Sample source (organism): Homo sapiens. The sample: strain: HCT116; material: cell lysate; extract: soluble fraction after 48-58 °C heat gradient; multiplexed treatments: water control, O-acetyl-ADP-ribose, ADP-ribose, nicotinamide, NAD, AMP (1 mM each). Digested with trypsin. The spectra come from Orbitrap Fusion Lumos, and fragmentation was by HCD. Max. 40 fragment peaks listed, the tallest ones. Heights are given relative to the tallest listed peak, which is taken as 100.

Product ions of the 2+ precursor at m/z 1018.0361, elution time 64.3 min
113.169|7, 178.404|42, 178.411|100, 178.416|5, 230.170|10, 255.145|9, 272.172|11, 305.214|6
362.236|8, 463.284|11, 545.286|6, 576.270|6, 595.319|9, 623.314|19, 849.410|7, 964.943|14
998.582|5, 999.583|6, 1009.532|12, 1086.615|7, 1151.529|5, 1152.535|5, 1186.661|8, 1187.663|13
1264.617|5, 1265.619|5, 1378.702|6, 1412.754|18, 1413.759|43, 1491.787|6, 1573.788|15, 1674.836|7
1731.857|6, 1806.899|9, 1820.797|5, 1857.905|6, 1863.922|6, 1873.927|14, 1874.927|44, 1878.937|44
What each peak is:
  255.145 y2-NH3
  272.172 y2
  305.214 whole tag
  362.236 b1
  463.284 b2
  545.286 y4
  595.319 a3
  623.314 b3
  849.410 b5
  998.582 y9
  999.583 y9 isotope
  1009.532 p-NH3++
  1151.529 b9
  1152.535 b9 isotope
  1186.661 y11
  1264.617 b10
  1265.619 b10 isotope
  1412.754 y13
Ranked matches:
- (+304.21)-GTC(+57.02)PETSGGLLIC(+57.02)LPR (99%)
Formula: C80[13C]7H148N22[15N]2O27S2
Theoretical neutral mass: 2034.0563 Da
Precursor mass error: +0.7 ppm
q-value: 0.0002
Organism: Homo sapiens
Observed mass: 2034.058 Da
Termini: one end was not made by the enzyme
Residues the ladder does not order: P4-E5, T6-S7, C13-L14, P15-R16